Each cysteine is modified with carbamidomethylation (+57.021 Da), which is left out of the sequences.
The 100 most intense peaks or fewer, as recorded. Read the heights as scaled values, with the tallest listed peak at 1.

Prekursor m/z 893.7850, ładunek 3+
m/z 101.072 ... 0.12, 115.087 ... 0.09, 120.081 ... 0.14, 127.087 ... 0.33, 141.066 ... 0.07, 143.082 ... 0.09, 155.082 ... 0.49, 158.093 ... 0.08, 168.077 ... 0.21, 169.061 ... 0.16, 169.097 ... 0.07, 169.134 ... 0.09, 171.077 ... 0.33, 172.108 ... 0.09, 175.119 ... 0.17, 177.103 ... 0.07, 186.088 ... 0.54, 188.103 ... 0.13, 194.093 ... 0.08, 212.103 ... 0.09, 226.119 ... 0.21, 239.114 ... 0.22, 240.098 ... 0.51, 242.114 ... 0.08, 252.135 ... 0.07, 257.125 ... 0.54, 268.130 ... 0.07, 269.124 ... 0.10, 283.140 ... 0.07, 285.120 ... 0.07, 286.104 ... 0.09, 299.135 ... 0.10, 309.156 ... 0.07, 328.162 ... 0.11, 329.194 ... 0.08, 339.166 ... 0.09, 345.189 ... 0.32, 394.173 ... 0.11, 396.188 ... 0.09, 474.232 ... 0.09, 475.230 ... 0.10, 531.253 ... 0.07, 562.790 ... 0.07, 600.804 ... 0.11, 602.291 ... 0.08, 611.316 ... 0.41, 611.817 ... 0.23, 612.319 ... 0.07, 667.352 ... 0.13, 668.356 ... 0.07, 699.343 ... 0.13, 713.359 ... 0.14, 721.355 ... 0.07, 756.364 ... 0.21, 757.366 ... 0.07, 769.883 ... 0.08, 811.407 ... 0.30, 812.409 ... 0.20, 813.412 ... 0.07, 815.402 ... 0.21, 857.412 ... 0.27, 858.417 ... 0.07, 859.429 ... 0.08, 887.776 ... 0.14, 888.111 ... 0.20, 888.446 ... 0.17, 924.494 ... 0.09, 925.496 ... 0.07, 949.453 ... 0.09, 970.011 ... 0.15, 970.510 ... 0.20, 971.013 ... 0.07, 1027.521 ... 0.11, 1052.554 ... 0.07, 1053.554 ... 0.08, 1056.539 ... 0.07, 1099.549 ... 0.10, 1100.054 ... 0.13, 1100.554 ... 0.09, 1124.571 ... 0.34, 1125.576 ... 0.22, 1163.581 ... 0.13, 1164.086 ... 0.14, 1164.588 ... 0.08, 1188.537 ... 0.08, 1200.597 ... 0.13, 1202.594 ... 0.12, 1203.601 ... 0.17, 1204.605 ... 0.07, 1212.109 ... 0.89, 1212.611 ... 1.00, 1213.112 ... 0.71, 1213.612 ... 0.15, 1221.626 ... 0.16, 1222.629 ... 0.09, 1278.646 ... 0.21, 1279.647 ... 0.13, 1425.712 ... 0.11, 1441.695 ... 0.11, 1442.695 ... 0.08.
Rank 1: QGAPGASGDRGPPGPVGPPGLTGPAGEP[+15.9949]GR (moderate)
Precursor neutral mass: 2678.333 Da
Matched peaks:
y27^2+ isotope	1212.611
y27^2+	1212.109
y27^2+ 2nd isotope	1213.112
b2	186.088
b3	257.125
b3-NH3	240.098
PG internal	155.082
y13^2+	611.316
y12	1124.571
P[+15.9949]G internal	171.077
PG-CO internal	127.087
y3	345.189
y9	857.412
y13^2+ isotope	611.817
y12 isotope	1125.576
b3-H2O	239.114
b2-H2O	168.077
y8	756.364
GAP internal	226.119
y14	1278.646
y21^2+ isotope	970.510
p-H2O^3+ isotope	888.111
y1	175.119
p-H2O^3+ 2nd isotope	888.446
b2-NH3	169.061
y13	1221.626
y27^2+ 3rd isotope	1213.612
y21^2+	970.011
p-H2O^3+	887.776
y26^2+ isotope	1164.086
y26^2+	1163.581
y24^2+ isotope	1100.054
y14 isotope	1279.647
y7	699.343
a1	101.072
b17-NH3	1441.695
b5-NH3	394.173
y3-NH3	328.162
y11	1027.521
y24^2+	1099.549
y13 isotope	1222.629
y24^2+ 2nd isotope	1100.554
P[+15.9949]G-CO internal	143.082
y4	474.232
a2	158.093
b17-NH3 isotope	1442.695
y6	602.291
y26^2+ 2nd isotope	1164.588
b14-NH3	1188.537
y9 isotope	858.417
GAPG internal	283.140
y12^2+	562.790
y8 isotope	757.366
y21^2+ 2nd isotope	971.013
y13^2+ 2nd isotope	612.319
AP internal	169.097
GPP internal	252.135
y5	531.253
GPPG internal	309.156

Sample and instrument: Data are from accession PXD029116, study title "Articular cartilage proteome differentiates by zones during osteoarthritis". Sample origin: Homo sapiens. Proteomes of human articular cartilage were compared between superficial, middle and deep zones. Cartilage came from osteoarthritis patients and from normal donors. The design supports zone comparisons within the cartilage. Conditions of this sample: material: articular cartilage; extract: middle zone. Cleaved with trypsin. Acquisition was done on Q Exactive.